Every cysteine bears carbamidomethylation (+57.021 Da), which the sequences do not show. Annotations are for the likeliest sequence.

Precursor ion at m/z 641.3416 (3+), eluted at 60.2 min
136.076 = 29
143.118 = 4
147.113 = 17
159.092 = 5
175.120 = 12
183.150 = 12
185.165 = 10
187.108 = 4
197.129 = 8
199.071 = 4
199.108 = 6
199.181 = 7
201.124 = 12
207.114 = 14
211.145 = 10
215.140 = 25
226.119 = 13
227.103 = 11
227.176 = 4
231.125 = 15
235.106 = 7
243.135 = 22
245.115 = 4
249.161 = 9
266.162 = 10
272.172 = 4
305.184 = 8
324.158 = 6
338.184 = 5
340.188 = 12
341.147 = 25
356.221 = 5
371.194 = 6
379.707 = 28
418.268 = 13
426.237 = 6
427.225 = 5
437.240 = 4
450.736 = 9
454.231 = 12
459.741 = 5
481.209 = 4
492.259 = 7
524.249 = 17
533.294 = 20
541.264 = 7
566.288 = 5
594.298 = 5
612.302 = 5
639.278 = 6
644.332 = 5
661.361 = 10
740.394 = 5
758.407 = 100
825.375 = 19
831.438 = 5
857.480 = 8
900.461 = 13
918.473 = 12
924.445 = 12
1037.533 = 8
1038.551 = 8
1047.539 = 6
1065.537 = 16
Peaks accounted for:
147.113,y1 +K
305.184,y3 +SA
418.268,y4 +L
533.294,y5 +D
661.361,y6 +Q
758.407,y7 +P
379.707,y7^2+
857.480,y8 +V
266.162,b2 +KH
492.259,b4 +PE
831.438,b7 +PLE
918.473,b8 +S
459.741,b8^2+
1065.537,b9 +F
201.124,y2-NH3
644.332,y6-NH3
740.394,y7-H2O
371.194,y7-NH3^2+
900.461,b8-H2O
450.736,b8-H2O^2+
1047.539,b9-H2O
183.150,internal-PL-CO
197.129,internal-VP
199.108,internal-PE-CO
211.145,internal-PL
215.140,internal-LE-CO
226.119,internal-PQ
227.103,internal-PE
243.135,internal-LE
324.158,internal-PEP
340.188,internal-EPL
341.147,internal-PQD
437.240,internal-PEPL
454.231,internal-PQDL
541.264,internal-PQDLS
566.288,internal-PEPLE
612.302,internal-PQDLSA
Candidate sequences:
1. KHPEPLESFVPQDLSAK: 0.99
Modified residues: none; Calculated monoisotopic mass: 1920.9945 Da; Bonds covered: 11 of 16; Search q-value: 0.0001; Neutral mass: 1921.003 Da

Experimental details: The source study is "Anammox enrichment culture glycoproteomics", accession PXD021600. The study's record names Candidatus Kuenenia stuttgartensis and Candidatus Brocadia sapporoensis. Experimental condition: material: enrichment culture biomass. The digesting enzyme was trypsin. Acquisition: HCD on Q Exactive.